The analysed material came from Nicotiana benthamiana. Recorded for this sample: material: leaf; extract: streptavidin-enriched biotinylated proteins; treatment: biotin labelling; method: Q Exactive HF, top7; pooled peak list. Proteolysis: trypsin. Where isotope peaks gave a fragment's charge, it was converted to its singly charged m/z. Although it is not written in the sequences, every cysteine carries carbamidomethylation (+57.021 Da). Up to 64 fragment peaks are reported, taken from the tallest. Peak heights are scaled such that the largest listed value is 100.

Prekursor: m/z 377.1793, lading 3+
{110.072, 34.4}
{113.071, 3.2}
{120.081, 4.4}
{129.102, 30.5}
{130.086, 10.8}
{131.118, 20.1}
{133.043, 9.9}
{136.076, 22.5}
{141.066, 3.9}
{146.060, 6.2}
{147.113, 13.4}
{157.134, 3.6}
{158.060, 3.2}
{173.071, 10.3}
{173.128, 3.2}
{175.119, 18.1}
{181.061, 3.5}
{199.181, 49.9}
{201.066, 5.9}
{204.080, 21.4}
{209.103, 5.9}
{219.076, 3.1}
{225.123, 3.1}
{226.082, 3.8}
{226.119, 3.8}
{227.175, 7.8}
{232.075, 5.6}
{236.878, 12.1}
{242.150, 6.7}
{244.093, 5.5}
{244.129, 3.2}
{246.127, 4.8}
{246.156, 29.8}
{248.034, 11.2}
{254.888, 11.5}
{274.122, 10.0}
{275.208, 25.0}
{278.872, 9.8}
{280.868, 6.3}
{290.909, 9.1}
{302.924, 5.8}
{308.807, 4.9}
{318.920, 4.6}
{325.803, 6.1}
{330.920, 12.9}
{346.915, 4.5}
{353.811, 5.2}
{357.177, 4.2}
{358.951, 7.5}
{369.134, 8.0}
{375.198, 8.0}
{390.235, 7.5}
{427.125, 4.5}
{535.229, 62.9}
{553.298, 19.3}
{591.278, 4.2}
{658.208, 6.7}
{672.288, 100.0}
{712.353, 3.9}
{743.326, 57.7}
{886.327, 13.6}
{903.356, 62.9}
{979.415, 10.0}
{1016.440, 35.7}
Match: LLCAHCEAR (very high)
Molecular formula: C45H76N16O14S2
Calculated mass: 1128.5168 Da
Precursor error: -0.7 ppm
Share of listed intensity explained: 60%
Bond coverage: 8 of 8
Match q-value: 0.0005
Measured neutral mass: 1128.516 Da
Annotation:
110.072	immonium H
133.043	immonium C(cam)
175.119	y(1)
199.181	a(2)
204.080	CA-CO internal
209.103	AH internal
227.175	b(2)
232.075	CA internal
246.127	LC-CO internal
246.156	y(2)
274.122	LC internal
369.134	CAH internal
375.198	y(3)
535.229	y(4)
672.288	y(5)
743.326	y(6)
886.327	y(7)-NH3
903.356	y(7)
1016.440	y(8)